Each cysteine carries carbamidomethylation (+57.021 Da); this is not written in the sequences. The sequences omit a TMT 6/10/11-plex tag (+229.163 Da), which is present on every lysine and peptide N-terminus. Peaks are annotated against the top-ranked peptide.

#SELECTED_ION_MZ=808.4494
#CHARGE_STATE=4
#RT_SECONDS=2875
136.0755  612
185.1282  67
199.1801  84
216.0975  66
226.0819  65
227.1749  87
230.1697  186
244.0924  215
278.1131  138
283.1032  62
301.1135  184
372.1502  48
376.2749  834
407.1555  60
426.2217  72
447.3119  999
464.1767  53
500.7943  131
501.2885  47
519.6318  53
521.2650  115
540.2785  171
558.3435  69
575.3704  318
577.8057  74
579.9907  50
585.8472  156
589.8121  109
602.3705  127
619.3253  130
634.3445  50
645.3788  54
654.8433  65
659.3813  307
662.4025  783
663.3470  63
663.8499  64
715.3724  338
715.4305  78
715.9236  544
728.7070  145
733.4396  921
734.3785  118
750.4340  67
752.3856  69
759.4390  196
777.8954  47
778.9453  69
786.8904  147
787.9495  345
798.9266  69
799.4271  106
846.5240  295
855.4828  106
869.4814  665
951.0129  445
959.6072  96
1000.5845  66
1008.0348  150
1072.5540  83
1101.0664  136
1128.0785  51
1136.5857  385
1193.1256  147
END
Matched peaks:
376.2749  y1 +K
447.3119  y2 +A
575.3704  y3 +Q
662.4025  y4 +S
733.4396  y5 +A
846.5240  y6 +I
959.6072  y7 +L
1000.5845  b5
500.7943  b5 2+
585.8472  b7 2+ +GL
659.3813  b8 2+ +F
715.9236  b9 2+ +I
759.4390  b10 2+ +S
787.9495  b11 2+ +G
869.4814  b12 2+ +Y
951.0129  b13 2+ +Y
1008.0348  b14 2+ +N
1072.5540  b15 2+ +E
1101.0664  b16 2+ +G
1136.5857  b17 2+ +A
1193.1256  b18 2+ +L
558.3435  y3-NH3
645.3788  y4-NH3
715.4305  y5-H2O
750.4340  b10-H2O 2+
778.9453  b11-H2O 2+
1128.0785  b17-NH3 2+
185.1282  int(AL)
199.1801  int(LI-CO)
216.0975  int(SQ)
226.0819  int(NE-H2O)
227.1749  int(LI)
244.0924  int(NE)
278.1131  int(YN)
283.1032  int(NEG-H2O)
301.1135  int(NEG)
372.1502  int(NEGA)
407.1555  int(YNE)
464.1767  int(YNEG)
136.0755  imm Y
230.1697  whole tag
Candidate: SKNPDGLFISGYYNEGALIASQAK (very high, 99%)
Mods: only the fixed ones
Formula: C138[13C]12H235N32[15N]3O43
Calculated mass: 3229.7592 Da
Precursor error: +2.9 ppm
Bonds covered: 18 of 23
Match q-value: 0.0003
Measured neutral mass: 3229.768 Da
Stretches of unproven order: S1-D5, G6-L7

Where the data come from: Sample from Oceanidesulfovibrio marinus. Conditions of this sample: run type: fraction series; strain: CS1; material: cells. The proteins underwent trypsin digestion. Which instrument and fragmentation? Q Exactive Plus and HCD.